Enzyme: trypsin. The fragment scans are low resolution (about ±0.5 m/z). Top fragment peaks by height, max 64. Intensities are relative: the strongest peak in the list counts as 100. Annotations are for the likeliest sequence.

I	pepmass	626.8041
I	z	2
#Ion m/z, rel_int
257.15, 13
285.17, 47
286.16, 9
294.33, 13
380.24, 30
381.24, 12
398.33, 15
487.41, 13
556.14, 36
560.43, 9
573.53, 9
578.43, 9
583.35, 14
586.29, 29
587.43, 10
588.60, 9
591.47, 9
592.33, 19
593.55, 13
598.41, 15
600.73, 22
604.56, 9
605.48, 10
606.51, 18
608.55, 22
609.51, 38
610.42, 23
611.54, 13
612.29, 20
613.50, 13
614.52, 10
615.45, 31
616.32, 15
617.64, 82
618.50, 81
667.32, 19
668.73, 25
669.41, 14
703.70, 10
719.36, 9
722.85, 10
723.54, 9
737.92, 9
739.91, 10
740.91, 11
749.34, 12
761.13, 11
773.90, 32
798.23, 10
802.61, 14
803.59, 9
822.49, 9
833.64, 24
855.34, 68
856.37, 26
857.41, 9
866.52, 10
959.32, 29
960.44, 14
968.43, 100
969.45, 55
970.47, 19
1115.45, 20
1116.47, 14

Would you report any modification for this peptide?
No, there is none to report.

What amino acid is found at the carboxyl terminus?
Lysine [K].

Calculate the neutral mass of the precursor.
Multiplying (m/z − 1.00728) by 2 gives a neutral mass of 1251.594 Da.

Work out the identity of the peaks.
586.29 = y(4); 798.23 = y(6) +PD; 855.34 = y(7) +G; 968.43 = y(8) +I; 1115.45 = y(9) +F; 285.17 = b(2) +HF; 398.33 = b(3) +I; 667.32 = b(6) +GPD; 959.32 = b(8) +YE; 380.24 = b(3)-18; 257.15 = a(2); 617.64 = precursor-18^2+; 587.43 = y(4) iso1; 856.37 = y(7) iso1; 960.44 = b(8) iso1; 969.45 = y(8) iso1; 1116.47 = y(9) iso1

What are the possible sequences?
* HFIGPDYEFK, confident, 99%